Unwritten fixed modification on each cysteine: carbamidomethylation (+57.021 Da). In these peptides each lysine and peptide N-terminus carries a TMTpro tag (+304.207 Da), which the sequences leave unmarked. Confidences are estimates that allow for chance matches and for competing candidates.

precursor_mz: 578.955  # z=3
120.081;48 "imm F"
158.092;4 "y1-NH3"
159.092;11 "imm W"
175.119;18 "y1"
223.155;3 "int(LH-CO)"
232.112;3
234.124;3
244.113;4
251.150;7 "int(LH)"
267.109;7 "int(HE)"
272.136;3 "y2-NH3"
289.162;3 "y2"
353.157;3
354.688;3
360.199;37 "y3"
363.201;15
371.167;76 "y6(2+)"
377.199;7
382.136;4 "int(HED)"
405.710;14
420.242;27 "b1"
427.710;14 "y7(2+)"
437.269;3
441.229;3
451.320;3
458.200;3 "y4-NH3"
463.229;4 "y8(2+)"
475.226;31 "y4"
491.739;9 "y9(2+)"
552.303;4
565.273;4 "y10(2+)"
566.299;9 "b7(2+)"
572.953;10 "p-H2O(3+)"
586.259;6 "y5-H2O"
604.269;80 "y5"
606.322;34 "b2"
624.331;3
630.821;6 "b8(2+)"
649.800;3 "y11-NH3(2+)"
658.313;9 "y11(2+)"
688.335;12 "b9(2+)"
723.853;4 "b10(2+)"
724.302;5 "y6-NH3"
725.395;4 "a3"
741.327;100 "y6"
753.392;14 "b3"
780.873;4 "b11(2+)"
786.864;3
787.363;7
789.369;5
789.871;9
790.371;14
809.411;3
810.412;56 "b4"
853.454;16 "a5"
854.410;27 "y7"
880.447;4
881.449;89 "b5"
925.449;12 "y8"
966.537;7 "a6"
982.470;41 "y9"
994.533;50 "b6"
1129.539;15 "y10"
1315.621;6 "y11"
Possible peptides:
- DWFGALHEDANR (very high, 99%)
Modified residues: only the fixed ones; Monoisotopic mass: 1733.8446 Da; Explained intensity: 89%; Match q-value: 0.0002; Taxon: Mus musculus; Precursor neutral mass: 1733.843 Da; Order not fixed by the main ion series: none

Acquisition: Derived from Mus musculus. Experimental condition: extract: streptavidin-enriched biotinylated proteins; fraction: fraction 5. Enzymatic digestion was performed using trypsin. The peptide ions were fragmented by HCD.